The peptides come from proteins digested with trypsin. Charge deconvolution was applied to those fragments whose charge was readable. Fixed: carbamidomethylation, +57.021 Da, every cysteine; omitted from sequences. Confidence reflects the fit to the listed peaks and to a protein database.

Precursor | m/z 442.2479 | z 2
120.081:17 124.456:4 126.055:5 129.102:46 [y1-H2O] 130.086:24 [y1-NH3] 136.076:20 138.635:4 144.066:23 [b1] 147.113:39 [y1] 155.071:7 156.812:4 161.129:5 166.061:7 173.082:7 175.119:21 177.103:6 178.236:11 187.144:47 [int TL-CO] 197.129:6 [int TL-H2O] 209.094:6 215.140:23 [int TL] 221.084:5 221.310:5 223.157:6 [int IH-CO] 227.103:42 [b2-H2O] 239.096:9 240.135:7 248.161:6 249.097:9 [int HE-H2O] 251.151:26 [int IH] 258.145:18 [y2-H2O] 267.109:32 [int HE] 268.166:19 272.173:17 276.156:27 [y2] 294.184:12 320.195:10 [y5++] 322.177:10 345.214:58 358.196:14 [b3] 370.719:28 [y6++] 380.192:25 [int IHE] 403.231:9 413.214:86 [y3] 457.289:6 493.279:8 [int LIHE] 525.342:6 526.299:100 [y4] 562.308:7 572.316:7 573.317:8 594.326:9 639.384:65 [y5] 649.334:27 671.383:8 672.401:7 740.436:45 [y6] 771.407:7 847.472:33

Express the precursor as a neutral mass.
882.481 Da, the result of (m/z minus 1.00728) times 2.

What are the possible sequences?
(ac)-TTLIHEK 99%

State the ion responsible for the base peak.
m/z 526.299: y4, the last 4 residues (IHEK), charge 1+.